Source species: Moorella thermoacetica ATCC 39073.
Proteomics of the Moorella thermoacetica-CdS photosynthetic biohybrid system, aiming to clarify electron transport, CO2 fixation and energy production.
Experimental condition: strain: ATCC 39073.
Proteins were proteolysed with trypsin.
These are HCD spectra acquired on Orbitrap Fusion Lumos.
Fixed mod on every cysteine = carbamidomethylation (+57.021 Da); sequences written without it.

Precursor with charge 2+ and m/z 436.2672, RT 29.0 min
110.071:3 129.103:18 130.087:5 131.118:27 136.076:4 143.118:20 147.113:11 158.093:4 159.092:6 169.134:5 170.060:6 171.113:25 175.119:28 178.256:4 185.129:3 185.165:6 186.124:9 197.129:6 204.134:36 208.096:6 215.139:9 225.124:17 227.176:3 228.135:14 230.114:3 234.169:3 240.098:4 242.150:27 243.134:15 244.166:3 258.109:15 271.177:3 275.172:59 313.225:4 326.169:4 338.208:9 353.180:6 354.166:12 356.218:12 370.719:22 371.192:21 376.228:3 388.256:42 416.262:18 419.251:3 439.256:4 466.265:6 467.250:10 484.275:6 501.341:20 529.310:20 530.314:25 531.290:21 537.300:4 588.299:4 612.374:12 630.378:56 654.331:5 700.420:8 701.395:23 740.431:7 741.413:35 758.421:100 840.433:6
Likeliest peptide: IQEILAGK [0.99]
Theoretical neutral mass: 870.5175 Da; Precursor error: +2.7 ppm; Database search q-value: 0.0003
Annotation: {"147.11": "y1+", "204.13": "y2+", "275.17": "y3+", "388.26": "y4+", "501.34": "y5+", "630.38": "y6+", "242.15": "b2+", "371.19": "b3+", "484.28": "b4+", "129.10": "y1-H2O+", "130.09": "y1-NH3+", "186.12": "y2-H2O+", "612.37": "y6-H2O+", "740.43": "y7-H2O+", "741.41": "y7-NH3+", "370.72": "y7-H2O++", "225.12": "b2-NH3+", "353.18": "b3-H2O+", "354.17": "b3-NH3+", "466.27": "b4-H2O+", "467.25": "b4-NH3+", "185.13": "internal-LA", "215.14": "internal-EI-CO", "227.18": "internal-IL", "230.11": "internal-QE-CO", "240.10": "internal-QE-H2O", "243.13": "internal-EI", "258.11": "internal-QE", "338.21": "internal-EIL-H2O", "356.22": "internal-EIL"}
Probable co-eluting peptide: IGAVDQLR, charge 2, m/z 436.25; its peaks: b2+ 171.11, y1+ 175.12, y3+ 416.26, y4+ 531.29, y6+ 701.40, y7+ 758.42